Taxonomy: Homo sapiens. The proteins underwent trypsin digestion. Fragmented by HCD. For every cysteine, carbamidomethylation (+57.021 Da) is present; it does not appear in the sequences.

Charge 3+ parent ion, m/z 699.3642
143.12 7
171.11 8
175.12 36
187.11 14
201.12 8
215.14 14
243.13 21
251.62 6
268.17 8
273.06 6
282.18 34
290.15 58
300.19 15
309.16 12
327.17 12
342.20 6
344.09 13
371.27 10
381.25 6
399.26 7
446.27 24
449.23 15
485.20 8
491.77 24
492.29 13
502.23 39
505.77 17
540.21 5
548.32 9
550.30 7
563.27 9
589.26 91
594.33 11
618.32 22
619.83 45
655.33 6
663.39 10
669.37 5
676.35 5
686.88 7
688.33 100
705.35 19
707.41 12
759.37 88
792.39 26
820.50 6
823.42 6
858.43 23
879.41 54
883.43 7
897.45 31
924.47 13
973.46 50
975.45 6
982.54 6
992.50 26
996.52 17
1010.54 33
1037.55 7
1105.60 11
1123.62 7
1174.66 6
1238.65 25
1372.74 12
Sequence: LELGHLSM[+15.9949]LLDVAVSPDDR, probability 99%
PTMs: oxidation on M8
Chemical formula: C90H150N24O31S
Monoisotopic mass: 2095.0620 Da
Backbone bonds with an ion: 13 of 18
From protein: tRNA (guanine-N(7)-)-methyltransferase non-catalytic subunit WDR4 (WDR4, P57081)
Peak annotations:
688.33 → y6
589.26 → y5
759.37 → y7
290.15 → y2
973.46 → y9
619.83 → b11^2
502.23 → y4
175.12 → y1
1010.54 → b9
897.45 → b8
1238.65 → b11
858.43 → y8
243.13 → b2
505.77 → b9^2
449.23 → b8^2
187.11 → VS internal
215.14 → a2
1105.60 → b10-18
663.39 → b6
201.12 → LS internal
171.11 → LG internal
485.20 → y4-17
550.30 → b5
1123.62 → b10
143.12 → LG-28 internal
251.62 → y4^2
342.20 → LLD internal
982.54 → a9
669.37 → b12^2